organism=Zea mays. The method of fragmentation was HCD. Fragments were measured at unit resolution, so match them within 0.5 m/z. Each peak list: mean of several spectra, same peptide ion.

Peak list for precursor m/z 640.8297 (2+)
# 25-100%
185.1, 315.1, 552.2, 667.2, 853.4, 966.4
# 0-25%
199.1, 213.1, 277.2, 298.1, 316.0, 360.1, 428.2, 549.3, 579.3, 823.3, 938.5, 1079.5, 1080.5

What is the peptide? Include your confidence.
SNILWDEYIK
Chance of being right: 0.99

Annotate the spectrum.
* 552.2 = y4
* 667.2 = y5 +D
* 853.4 = y6 +W
* 966.4 = y7 +L
* 1079.5 = y8 +I
* 315.1 = b3 +SNI
* 428.2 = b4 +L
* 185.1 = b2-NH3
* 298.1 = b3-NH3
* 1080.5 = y8 isotope

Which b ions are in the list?
b3 and b4.

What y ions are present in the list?
y4, y5, y6, y7 and y8.

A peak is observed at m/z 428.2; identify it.
m/z 428.2 is b4: the first 4 residues (SNIL), charge 1+.